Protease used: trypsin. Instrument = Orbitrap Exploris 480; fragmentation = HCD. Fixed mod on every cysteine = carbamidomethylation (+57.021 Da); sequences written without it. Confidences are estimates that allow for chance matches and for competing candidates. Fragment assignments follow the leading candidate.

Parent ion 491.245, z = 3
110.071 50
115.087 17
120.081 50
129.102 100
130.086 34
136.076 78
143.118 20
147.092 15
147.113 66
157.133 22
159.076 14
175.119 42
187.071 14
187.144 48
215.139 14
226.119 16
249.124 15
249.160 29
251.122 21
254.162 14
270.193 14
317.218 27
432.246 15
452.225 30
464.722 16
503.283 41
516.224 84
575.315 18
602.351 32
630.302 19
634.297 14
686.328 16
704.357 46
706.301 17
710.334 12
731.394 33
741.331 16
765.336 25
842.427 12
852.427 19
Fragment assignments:
129.102 y1-H2O
130.086 y1-NH3
147.113 y1
254.162 b2
317.218 y3
432.246 y4
452.225 b4-CH4SO
503.283 y5
516.224 b4
602.351 y6
731.394 y7
741.331 b6
842.427 y8-NH3
Ranking:
1) RPM[Oxidation]DPQEVADGLK - firm, 99%
Modified residues: oxidation on M3; Molecular formula: C61H102N18O22S; Monoisotopic mass: 1470.7137 Da; Cleavages seen: 8 of 12; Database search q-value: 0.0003; Order not fixed by the main ion series: R1-P2, M3-D4, P5-Q6, G11-L12